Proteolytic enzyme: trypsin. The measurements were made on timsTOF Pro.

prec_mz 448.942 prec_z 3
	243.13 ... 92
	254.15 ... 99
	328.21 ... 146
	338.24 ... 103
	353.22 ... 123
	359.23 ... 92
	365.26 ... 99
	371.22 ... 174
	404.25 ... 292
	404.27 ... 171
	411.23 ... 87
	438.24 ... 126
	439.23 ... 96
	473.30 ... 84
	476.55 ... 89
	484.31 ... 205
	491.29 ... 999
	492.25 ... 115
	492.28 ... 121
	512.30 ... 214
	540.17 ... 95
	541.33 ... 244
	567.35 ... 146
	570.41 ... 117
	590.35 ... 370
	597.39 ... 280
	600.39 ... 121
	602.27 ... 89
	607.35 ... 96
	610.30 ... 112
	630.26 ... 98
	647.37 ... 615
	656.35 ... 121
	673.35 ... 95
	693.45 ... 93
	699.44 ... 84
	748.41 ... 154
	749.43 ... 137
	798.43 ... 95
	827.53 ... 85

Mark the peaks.
ion	m/z
y4	404.25
y5 +S	491.29
y6 +V	590.35
y7 +G	647.37
y8 +T	748.41
b4	484.31
b5 +I	597.39
y12-H2O++	607.35
b3-NH3	338.24
internal-IE	243.13

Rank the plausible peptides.
IKIEITGVSTVGK [99%]

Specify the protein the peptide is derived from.
Lipid/polyisoprenoid-binding YceI-like domain-containing protein (SAMN05444388_101125, A0A1M5FVG6), residues 37 to 49.

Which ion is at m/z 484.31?
m/z 484.31 is b4: the first 4 residues (IKIE), charge 1+.

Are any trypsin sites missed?
Number missed: 1, directly after K2.